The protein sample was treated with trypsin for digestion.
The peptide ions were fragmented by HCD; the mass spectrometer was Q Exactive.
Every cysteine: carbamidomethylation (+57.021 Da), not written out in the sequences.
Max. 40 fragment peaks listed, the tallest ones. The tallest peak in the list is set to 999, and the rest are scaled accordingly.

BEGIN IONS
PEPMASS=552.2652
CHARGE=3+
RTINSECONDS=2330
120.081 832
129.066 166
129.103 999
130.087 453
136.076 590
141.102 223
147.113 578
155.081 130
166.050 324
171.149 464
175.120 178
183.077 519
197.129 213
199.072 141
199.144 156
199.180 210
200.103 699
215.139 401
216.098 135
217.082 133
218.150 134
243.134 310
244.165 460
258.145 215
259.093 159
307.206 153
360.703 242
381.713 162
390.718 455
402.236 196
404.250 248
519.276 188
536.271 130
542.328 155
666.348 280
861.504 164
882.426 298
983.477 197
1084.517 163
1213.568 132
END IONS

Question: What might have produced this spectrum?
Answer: AQIEETTSEFDKEK
ID confidence: confident

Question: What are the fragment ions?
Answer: 120.08 imm F; 129.10 y1-H2O; 130.09 y1-NH3; 147.11 y1; 183.08 b2-NH3; 199.07 internal SE-H2O; 200.10 b2; 215.14 internal IE-CO; 217.08 internal SE; 243.13 internal IE; 258.15 y2-H2O; 259.09 internal EE; 404.25 y3; 519.28 y4; 666.35 y5; 882.43 y7; 983.48 y8; 1084.52 y9; 1213.57 y10

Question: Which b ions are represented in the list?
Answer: b2.

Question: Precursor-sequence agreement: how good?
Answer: The mass error is +0.2 ppm, as the calculated m/z is 552.2651.

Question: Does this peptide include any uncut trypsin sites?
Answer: The missed-cleavage count is 1, with no cut after K12.